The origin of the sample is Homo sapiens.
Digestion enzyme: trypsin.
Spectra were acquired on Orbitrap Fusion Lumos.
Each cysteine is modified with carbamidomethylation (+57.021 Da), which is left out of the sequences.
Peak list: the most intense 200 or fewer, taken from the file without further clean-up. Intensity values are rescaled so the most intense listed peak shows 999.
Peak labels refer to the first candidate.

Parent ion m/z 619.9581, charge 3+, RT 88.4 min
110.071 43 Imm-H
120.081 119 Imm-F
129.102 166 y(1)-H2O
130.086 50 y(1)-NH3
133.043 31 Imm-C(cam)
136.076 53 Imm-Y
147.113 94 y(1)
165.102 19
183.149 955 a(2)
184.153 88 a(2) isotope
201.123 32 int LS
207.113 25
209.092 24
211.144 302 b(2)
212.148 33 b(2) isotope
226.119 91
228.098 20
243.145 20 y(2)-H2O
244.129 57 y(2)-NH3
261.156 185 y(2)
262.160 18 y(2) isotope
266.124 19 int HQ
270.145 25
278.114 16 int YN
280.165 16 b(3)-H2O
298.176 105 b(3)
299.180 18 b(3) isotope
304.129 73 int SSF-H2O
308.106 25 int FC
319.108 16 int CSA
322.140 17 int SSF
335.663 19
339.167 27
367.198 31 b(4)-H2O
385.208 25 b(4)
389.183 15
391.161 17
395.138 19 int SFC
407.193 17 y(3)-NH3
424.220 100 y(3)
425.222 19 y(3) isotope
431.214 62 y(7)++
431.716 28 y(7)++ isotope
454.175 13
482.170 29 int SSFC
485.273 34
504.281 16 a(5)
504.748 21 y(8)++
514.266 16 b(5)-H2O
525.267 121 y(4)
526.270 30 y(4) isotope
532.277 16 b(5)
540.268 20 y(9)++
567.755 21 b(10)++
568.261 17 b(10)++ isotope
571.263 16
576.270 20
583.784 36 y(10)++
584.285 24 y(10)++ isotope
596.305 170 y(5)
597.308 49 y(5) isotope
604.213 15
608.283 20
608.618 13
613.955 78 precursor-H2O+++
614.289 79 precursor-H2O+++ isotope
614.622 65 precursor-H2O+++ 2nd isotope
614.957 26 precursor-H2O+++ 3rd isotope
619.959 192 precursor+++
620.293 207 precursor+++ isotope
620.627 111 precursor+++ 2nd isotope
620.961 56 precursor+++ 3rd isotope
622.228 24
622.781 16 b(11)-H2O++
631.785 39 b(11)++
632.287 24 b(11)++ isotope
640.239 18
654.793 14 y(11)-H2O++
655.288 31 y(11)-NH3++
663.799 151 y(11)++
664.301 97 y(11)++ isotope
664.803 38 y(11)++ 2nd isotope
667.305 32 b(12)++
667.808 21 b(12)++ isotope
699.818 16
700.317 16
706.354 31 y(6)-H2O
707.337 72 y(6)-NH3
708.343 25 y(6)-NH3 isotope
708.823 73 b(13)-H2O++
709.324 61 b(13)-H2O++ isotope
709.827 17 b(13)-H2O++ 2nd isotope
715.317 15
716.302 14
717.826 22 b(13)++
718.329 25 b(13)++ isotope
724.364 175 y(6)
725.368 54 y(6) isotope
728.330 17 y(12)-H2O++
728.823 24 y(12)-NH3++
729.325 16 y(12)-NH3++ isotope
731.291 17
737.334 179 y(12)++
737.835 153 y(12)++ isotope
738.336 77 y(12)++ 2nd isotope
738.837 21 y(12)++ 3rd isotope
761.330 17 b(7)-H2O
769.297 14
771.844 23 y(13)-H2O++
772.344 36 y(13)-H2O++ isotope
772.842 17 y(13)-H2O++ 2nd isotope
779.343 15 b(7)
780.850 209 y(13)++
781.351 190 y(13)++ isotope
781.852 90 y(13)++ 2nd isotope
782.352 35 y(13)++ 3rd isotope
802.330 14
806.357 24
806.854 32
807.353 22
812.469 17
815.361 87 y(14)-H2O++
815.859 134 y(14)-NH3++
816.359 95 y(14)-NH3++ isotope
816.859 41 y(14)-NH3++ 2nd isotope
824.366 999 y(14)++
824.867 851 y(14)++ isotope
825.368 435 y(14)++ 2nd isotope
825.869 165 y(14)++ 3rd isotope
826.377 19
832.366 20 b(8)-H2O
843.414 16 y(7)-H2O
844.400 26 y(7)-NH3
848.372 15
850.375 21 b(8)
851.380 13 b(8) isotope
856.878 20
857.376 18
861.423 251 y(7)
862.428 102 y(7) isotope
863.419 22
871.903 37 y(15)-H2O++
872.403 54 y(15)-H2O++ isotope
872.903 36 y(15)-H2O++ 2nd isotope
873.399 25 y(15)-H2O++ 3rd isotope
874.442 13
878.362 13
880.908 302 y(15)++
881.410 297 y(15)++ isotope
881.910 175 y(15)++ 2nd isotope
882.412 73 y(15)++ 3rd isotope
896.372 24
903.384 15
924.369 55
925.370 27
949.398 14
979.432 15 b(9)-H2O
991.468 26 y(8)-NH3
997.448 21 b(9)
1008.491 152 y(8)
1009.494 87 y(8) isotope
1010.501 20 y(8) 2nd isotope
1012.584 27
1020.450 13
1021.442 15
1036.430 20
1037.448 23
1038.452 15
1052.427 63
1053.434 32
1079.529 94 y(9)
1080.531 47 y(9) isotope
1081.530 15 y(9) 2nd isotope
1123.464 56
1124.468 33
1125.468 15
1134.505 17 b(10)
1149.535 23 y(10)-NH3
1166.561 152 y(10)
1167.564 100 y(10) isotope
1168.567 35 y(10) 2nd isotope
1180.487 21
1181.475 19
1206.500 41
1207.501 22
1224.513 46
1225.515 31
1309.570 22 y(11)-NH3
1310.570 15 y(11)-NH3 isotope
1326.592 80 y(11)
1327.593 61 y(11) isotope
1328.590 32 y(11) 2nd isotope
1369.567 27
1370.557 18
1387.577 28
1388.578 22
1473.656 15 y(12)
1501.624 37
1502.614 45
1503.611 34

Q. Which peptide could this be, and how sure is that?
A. PLSSFCSAFHQATYNK
Posterior probability: 99%

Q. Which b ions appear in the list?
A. b2, b3, b4, b5, b7, b8, b9, b10, b11, b12 and b13.

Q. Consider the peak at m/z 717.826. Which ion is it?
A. That peak, m/z 717.826, is b(13)++: the first 13 residues (PLSSFCSAFHQAT), charge 2+.

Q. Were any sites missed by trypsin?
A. Zero.

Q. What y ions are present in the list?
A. y1, y2, y3, y4, y5, y6, y7, y8, y9, y10, y11, y12, y13, y14 and y15.